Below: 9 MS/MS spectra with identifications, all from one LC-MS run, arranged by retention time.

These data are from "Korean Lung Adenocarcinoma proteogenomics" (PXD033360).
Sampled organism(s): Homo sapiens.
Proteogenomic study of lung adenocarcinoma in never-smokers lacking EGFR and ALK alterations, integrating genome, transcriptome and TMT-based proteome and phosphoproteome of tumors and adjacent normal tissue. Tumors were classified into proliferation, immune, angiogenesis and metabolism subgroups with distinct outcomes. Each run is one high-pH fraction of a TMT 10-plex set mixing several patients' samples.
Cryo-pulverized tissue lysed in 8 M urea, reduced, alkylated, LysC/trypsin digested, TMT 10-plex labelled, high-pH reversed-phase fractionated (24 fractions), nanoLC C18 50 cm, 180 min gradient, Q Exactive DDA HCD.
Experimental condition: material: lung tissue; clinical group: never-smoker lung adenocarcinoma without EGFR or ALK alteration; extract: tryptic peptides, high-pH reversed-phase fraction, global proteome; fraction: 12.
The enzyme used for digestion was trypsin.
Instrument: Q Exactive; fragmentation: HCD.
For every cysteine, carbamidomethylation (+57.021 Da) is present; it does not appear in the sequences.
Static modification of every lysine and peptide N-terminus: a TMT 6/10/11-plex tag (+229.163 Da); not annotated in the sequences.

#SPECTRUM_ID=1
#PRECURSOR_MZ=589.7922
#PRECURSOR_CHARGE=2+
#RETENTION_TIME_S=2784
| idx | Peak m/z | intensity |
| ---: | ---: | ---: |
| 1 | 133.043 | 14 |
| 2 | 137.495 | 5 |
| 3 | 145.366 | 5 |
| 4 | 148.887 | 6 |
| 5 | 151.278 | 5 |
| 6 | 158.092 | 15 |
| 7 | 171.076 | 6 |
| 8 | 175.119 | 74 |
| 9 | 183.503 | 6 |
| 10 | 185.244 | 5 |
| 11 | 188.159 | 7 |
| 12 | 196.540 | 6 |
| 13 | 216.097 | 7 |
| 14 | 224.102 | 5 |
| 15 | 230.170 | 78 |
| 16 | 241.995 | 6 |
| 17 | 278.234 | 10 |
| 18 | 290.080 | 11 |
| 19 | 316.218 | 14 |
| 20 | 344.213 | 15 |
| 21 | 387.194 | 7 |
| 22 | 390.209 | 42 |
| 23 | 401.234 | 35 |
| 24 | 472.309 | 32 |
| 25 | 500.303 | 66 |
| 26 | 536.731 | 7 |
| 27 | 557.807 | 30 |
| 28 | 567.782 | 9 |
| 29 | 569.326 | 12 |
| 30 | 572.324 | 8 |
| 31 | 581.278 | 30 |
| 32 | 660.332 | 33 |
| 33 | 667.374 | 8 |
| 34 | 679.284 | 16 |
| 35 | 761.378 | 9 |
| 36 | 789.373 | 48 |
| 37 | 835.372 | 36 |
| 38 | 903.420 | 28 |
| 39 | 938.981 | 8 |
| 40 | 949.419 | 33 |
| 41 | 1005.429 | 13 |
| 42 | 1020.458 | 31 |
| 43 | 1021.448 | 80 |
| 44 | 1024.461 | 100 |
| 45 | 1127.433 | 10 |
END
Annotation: 133.043 imm C(cam) | 158.092 y1-NH3 | 175.119 y1 | 216.097 int NT | 230.170 intact tag | 290.080 int CE | 316.218 a1 | 344.213 b1 | 390.209 y3 | 401.234 b2 | 472.309 a3 | 500.303 b3 | 581.278 precursor-NH3++ | 660.332 b4 | 679.284 y5 | 761.378 a5 | 789.373 b5 | 835.372 y7 | 903.420 b6
Matches:
- NGVCENTR, 99%
PTMs: only the fixed ones
Chemical formula: C43[13C]4H80N15[15N]O17S
Matched intensity: 59%
Protein: Latent-transforming growth factor beta-binding protein 3 (LTBP3, Q9NS15)
Residues: 1048-1055

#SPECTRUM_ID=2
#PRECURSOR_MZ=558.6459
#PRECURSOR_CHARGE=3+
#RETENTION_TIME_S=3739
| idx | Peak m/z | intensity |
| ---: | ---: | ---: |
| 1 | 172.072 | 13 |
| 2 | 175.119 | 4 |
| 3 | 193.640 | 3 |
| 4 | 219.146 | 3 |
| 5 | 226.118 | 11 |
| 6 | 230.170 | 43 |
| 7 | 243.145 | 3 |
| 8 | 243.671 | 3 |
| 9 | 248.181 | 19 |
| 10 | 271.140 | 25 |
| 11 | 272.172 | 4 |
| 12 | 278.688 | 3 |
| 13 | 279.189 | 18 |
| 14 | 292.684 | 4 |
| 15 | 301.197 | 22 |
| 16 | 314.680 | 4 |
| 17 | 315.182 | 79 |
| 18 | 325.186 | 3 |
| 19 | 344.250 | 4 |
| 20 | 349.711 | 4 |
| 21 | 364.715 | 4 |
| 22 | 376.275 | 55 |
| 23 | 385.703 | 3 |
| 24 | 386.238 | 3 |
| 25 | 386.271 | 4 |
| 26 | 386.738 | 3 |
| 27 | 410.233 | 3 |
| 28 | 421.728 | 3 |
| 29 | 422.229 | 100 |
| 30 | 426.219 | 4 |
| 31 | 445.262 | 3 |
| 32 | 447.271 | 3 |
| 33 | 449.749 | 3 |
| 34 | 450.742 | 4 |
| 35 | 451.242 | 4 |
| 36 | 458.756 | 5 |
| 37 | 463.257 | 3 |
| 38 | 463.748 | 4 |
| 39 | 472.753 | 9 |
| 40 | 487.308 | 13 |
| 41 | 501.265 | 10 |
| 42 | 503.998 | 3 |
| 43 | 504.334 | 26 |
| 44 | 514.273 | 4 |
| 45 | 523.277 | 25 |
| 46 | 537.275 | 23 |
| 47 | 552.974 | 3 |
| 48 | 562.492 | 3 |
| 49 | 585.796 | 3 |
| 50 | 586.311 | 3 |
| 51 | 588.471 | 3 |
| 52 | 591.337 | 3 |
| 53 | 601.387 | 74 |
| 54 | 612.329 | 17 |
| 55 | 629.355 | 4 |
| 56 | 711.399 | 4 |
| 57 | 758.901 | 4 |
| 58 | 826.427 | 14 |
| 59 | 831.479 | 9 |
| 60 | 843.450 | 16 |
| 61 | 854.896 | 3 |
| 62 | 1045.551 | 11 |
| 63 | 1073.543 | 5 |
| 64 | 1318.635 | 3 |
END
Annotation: 193.640 b1++ | 226.118 int PQ | 230.170 intact tag | 292.684 y3-NH3++ | 301.197 y3++ | 315.182 b3++ | 364.715 b4++ | 376.275 y1 | 386.271 b1 | 422.229 b5++ | 463.748 b6-H2O++ | 472.753 b6++ | 487.308 y2-NH3 | 504.334 y2 | 537.275 b7++ | 552.974 precursor-NH3+++ | 585.796 b8++ | 601.387 y3 | 612.329 b3-NH3 | 629.355 b3 | 711.399 b4-NH3 | 826.427 b5-NH3 | 831.479 y5 | 843.450 b5 | 1045.551 a7 | 1073.543 b7
Matches:
- RQDVDTEPQK, 99%
PTMs: only the fixed ones
Chemical formula: C65[13C]8H122N18[15N]2O24
Matched intensity: 72%
Protein: Zinc finger CCCH domain-containing protein 13 (ZC3H13, Q5T200)
Residues: 93-102

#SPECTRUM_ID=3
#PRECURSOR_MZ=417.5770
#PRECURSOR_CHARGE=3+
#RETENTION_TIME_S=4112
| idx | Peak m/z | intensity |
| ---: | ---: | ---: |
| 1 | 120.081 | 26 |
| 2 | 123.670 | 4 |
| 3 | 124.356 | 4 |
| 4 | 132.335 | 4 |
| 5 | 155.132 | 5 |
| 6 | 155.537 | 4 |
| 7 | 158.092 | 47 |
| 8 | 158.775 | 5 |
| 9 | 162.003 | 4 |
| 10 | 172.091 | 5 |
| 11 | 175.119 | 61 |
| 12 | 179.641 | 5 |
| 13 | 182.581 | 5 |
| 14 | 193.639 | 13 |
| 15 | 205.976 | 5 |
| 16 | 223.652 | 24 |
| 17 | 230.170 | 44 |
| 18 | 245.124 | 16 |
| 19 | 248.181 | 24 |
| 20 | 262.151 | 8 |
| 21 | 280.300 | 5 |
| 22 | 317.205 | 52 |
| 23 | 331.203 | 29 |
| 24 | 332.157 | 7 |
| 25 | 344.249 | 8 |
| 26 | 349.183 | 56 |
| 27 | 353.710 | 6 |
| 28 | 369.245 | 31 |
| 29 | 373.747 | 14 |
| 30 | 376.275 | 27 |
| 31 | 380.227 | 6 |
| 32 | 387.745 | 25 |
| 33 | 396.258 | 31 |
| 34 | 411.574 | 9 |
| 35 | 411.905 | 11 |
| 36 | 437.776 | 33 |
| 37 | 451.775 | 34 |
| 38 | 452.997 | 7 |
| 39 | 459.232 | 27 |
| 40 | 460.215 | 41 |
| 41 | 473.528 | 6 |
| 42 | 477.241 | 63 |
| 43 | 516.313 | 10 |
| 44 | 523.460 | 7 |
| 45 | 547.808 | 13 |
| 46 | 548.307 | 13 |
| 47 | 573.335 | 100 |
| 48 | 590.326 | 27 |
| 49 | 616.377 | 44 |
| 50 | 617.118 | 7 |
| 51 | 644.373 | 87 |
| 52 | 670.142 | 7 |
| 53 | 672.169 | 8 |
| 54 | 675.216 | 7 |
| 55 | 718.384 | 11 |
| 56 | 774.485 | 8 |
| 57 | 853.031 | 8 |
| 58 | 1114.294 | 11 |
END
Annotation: 120.081 imm F | 158.092 y1-NH3 | 175.119 y1 | 193.639 b1++ | 230.170 intact tag | 245.124 y2-NH3 | 262.151 y2 | 331.203 b4++ | 332.157 y3-NH3 | 349.183 y3 | 387.745 b5++ | 411.574 precursor-H2O+++ | 411.905 precursor-NH3+++ | 451.775 b6++ | 459.232 y4-H2O | 460.215 y4-NH3 | 477.241 y4 | 516.313 b2-NH3 | 573.335 b3-NH3 | 590.326 y5 | 644.373 b4-NH3 | 718.384 y7 | 774.485 b5
Matches:
- RFGALQSSR, 99%
PTMs: only the fixed ones
Chemical formula: C51[13C]4H92N17[15N]O15
Matched intensity: 63%
Protein: Pyruvate dehydrogenase phosphatase regulatory subunit, mitochondrial (PDPR, Q8NCN5)
Residues: 419-427

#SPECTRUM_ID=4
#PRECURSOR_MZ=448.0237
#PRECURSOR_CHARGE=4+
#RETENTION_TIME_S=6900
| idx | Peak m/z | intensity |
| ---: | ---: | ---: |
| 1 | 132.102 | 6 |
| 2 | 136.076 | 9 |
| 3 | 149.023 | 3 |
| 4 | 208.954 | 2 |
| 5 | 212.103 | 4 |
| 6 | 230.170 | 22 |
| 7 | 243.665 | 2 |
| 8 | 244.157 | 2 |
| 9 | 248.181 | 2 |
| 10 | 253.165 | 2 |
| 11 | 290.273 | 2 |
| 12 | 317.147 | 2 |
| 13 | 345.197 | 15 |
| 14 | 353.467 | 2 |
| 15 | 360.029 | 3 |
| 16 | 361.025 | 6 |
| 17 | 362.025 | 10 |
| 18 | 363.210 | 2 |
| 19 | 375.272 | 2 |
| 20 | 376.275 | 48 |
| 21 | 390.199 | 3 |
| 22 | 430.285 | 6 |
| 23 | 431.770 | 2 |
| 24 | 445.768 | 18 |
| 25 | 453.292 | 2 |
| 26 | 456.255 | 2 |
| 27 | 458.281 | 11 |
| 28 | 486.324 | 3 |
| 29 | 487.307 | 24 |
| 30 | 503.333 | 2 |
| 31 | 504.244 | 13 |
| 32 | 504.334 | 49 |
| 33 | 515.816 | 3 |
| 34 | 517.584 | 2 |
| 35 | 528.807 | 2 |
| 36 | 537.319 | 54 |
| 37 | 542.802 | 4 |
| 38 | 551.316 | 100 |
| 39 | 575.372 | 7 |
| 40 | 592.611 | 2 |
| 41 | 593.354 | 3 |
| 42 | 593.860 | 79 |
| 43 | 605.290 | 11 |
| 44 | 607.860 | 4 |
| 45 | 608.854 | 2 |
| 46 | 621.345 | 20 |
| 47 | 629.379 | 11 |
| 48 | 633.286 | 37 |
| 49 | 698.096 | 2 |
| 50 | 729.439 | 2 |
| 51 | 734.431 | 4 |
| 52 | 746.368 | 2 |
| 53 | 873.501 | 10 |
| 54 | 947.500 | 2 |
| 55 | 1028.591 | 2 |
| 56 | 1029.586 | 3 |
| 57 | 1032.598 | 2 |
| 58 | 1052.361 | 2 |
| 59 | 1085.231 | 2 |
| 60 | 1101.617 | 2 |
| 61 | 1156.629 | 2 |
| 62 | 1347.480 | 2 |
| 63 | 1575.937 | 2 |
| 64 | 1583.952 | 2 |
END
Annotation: 136.076 imm Y | 212.103 int PN | 230.170 intact tag | 244.157 y2-NH3++ | 345.197 b1 | 376.275 y1 | 430.285 a2 | 445.768 b5++ | 458.281 b2 | 486.324 y2-H2O | 487.307 y2-NH3 | 504.334 y2 | 542.802 b7-NH3++ | 551.316 b7++ | 575.372 y3 | 593.354 a3 | 607.860 b8++ | 621.345 b3 | 734.431 b4 | 873.501 b5-NH3 | 1101.617 b7
Matches:
- DLYIRPNIAQK, 99%
PTMs: only the fixed ones
Chemical formula: C76[13C]8H139N19[15N]2O21
Matched intensity: 55%
Protein: FACT complex subunit SPT16 (SUPT16H, Q9Y5B9)
Residues: 664-674

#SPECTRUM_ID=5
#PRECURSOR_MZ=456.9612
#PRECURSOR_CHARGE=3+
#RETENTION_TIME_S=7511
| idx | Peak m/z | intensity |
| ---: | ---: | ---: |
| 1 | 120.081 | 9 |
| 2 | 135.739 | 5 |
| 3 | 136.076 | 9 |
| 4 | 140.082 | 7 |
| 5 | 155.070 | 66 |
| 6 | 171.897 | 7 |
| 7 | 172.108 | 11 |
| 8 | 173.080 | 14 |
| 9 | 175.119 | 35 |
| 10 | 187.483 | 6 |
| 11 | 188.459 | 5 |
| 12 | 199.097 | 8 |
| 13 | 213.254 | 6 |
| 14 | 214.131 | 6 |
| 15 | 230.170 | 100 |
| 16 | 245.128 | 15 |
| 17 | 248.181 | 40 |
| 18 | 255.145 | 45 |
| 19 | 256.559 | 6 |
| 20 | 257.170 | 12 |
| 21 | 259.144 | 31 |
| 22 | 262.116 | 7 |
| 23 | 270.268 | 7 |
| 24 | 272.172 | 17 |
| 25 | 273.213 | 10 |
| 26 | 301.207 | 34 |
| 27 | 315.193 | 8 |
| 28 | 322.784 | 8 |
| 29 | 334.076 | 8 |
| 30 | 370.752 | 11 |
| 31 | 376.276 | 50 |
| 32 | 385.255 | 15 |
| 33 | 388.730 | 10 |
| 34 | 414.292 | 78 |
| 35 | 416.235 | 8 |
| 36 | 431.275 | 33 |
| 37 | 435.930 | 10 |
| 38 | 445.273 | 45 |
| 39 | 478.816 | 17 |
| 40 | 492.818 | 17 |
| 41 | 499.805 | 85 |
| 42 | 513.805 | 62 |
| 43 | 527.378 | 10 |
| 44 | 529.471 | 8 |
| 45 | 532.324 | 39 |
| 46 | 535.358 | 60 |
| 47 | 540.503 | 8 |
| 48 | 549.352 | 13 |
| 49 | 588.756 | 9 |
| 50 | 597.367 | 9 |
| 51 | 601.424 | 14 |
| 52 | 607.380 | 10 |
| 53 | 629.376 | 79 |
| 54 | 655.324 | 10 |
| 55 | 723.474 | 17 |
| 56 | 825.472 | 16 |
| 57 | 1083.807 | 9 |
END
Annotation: 120.081 imm F | 175.119 y1 | 230.170 intact tag | 255.145 y2-NH3 | 272.172 y2 | 273.213 a1 | 301.207 b1 | 315.193 y5++ | 370.752 b5++ | 385.255 y3 | 414.292 b2 | 492.818 b7++ | 527.378 b3 | 532.324 y4 | 549.352 b8++ | 629.376 y5 | 723.474 b5-NH3 | 825.472 y7-NH3
Matches:
- ALLGRPFLPR, 99%
PTMs: only the fixed ones
Chemical formula: C62[13C]4H110N17[15N]O13
Matched intensity: 43%
Protein: Prickle planar cell polarity protein 3 (PRICKLE3, O43900)
Residues: 347-356

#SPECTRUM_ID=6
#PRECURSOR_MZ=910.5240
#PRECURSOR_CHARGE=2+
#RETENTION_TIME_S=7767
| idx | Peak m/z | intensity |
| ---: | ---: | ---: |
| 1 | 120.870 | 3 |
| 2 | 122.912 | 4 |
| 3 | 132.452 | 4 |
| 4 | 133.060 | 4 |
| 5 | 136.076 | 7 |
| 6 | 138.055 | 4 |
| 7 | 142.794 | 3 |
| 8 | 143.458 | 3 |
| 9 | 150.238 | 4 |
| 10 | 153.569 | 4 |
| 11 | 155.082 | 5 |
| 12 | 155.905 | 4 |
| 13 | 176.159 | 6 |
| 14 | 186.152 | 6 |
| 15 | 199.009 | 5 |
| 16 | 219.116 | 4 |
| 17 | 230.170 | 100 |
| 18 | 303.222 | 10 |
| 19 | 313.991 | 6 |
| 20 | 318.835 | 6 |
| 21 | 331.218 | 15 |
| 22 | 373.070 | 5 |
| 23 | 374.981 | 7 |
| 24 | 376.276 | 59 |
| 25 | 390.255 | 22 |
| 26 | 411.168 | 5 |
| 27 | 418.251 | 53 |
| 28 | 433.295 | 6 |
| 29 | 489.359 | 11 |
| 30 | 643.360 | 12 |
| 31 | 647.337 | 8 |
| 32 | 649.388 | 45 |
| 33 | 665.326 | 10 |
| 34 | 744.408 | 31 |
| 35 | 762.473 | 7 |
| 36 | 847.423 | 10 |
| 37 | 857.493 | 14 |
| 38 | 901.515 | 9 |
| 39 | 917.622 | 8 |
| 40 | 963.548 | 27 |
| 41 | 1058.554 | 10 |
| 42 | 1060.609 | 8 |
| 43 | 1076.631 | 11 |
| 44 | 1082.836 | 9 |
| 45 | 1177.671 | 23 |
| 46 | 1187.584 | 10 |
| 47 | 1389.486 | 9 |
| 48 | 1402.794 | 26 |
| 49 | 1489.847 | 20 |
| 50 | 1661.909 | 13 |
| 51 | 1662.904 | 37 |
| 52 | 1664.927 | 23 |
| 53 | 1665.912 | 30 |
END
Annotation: 230.170 intact tag | 303.222 a1 | 331.218 b1 | 376.276 y1 | 390.255 a2 | 418.251 b2 | 489.359 y2 | 643.360 b4 | 649.388 y3 | 744.408 b5 | 762.473 y4 | 857.493 b6 | 901.515 precursor-H2O++ | 963.548 y6 | 1058.554 b8 | 1076.631 y7 | 1177.671 y8 | 1402.794 y10
Matches:
- TSPQTLSNLCLK, 99%
PTMs: only the fixed ones
Chemical formula: C73[13C]8H140N18[15N]2O24S
Matched intensity: 62%

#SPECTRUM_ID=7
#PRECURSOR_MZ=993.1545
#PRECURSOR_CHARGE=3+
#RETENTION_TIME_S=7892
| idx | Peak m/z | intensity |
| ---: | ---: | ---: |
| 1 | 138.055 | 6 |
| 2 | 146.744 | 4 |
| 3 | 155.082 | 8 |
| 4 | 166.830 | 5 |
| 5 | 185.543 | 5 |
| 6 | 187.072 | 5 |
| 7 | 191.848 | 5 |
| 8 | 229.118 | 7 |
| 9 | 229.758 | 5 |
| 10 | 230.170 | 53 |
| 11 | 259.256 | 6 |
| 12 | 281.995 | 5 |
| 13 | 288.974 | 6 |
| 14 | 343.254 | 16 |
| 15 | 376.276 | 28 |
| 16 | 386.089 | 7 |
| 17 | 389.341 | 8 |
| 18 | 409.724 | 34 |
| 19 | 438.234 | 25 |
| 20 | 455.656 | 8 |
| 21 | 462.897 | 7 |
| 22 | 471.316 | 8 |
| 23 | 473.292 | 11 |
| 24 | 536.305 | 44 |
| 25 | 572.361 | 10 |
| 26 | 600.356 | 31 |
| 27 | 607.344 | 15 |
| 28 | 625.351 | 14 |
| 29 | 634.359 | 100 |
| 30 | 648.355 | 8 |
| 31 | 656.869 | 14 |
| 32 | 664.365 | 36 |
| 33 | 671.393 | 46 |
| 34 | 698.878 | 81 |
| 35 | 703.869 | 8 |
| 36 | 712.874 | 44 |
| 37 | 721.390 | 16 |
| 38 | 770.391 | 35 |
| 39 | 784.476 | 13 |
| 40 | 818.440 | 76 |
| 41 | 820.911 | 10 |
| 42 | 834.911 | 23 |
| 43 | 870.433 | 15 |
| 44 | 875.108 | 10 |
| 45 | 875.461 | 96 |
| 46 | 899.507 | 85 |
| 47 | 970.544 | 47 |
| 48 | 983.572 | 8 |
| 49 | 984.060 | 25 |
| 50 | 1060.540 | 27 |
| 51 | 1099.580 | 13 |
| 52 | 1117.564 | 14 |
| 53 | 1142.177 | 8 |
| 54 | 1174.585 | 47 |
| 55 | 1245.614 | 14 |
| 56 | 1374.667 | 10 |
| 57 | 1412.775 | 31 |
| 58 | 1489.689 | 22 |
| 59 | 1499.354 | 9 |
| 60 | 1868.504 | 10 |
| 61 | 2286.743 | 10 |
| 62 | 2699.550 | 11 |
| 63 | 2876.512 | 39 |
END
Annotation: 155.082 int GP | 187.072 int DA | 229.118 int LD | 230.170 intact tag | 343.254 b1 | 376.276 y1 | 409.724 y6++ | 438.234 y7++ | 471.316 b2 | 536.305 y2 | 572.361 a3 | 600.356 b3 | 607.344 y3 | 664.365 y4 | 671.393 b4 | 721.390 y5 | 784.476 b5 | 818.440 y6 | 875.461 y7 | 899.507 b6 | 970.544 b7 | 1060.540 y10 | 1099.580 b8 | 1117.564 y11 | 1174.585 y12 | 1245.614 y13 | 1374.667 y14 | 1489.689 y15
Matches:
- LQEALDAEM(+15.99)LEDEAGGGGAGPGGACK, 90%
PTMs: oxidation on M9
Chemical formula: C117[13C]8H203N31[15N]2O46S2
Matched intensity: 58%
Protein: Heterogeneous nuclear ribonucleoprotein U-like protein 2 (HNRNPUL2, Q1KMD3)
Residues: 33-58

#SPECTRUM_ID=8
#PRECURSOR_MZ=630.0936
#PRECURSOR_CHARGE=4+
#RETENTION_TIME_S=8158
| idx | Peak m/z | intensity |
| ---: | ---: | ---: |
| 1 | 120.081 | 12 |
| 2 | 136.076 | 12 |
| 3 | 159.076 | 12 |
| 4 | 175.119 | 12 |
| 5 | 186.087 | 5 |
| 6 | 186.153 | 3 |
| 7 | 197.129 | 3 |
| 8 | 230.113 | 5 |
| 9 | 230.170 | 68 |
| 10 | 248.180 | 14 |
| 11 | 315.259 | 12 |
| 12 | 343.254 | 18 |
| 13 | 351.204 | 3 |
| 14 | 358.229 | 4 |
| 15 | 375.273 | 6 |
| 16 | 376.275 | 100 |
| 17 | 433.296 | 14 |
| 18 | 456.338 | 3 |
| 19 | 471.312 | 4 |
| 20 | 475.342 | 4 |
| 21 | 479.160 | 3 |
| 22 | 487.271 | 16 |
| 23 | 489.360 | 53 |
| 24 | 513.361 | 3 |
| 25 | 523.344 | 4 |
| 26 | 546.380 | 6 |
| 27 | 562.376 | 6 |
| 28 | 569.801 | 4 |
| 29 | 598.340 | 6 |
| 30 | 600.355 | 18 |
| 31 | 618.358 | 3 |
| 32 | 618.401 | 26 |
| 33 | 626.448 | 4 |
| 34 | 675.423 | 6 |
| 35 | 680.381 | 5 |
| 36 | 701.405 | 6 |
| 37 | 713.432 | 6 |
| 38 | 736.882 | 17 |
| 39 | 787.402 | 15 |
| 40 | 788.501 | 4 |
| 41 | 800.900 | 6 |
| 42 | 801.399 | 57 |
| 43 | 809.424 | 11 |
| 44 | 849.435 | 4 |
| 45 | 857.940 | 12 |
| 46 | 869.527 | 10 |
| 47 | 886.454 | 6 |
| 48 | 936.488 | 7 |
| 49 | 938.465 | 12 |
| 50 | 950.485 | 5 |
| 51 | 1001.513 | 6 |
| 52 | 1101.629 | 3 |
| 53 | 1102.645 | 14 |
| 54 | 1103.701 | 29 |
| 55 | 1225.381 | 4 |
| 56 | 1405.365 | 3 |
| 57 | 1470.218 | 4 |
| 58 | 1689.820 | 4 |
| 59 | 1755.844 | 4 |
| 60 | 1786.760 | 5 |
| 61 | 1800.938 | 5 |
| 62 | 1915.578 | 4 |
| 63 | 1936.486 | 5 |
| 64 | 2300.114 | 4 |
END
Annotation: 186.087 int GQ | 230.170 intact tag | 358.229 b1 | 376.275 y1 | 487.271 b2 | 489.360 y2 | 600.355 b3 | 618.401 y3 | 701.405 b4 | 736.882 b11++ | 801.399 b12++ | 849.435 b13-NH3++ | 857.940 b13++ | 886.454 b14++ | 950.485 b15++
Matches:
- QELTSQAERAEELGQELK, 99%
PTMs: only the fixed ones
Chemical formula: C101[13C]8H183N27[15N]2O38
Matched intensity: 53%
Protein: Nuclear mitotic apparatus protein 1 (NUMA1, Q14980)
Residues: 1313-1330

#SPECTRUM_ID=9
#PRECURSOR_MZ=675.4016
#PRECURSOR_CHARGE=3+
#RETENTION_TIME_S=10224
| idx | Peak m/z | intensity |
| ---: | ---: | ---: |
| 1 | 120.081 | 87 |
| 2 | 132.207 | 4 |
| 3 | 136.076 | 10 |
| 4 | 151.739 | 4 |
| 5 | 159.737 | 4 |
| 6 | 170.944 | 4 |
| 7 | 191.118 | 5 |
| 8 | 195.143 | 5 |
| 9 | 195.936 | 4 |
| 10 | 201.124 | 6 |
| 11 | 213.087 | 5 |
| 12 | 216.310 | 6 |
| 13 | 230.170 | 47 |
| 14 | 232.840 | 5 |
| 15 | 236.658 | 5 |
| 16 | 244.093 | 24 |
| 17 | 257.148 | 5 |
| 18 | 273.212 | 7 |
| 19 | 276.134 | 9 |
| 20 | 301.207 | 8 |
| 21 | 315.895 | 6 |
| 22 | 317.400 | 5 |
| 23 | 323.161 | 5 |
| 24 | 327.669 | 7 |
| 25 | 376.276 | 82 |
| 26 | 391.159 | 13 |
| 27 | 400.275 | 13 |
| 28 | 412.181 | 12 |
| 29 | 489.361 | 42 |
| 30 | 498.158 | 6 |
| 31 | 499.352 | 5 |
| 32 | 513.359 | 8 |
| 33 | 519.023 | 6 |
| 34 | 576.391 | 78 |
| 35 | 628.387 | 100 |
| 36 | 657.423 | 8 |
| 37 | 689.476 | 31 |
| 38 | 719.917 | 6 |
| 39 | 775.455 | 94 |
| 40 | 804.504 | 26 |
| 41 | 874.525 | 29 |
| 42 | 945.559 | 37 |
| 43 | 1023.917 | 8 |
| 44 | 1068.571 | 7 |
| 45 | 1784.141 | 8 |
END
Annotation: 120.081 imm F | 201.124 int IS | 230.170 intact tag | 244.093 int QD | 273.212 a1 | 276.134 int FQ | 301.207 b1 | 376.276 y1 | 391.159 int FQD | 400.275 b2 | 489.361 y2 | 513.359 b3 | 576.391 y3 | 628.387 b4 | 689.476 y4 | 775.455 b5 | 804.504 y5 | 874.525 b6 | 945.559 b7
Matches:
- AVIDFVAFQDISIK, 99%
PTMs: only the fixed ones
Chemical formula: C90[13C]8H156N18[15N]2O25
Matched intensity: 83%
Protein: Tumor necrosis factor receptor superfamily member 6B (TNFRSF6B, O95407)
Residues: 214-227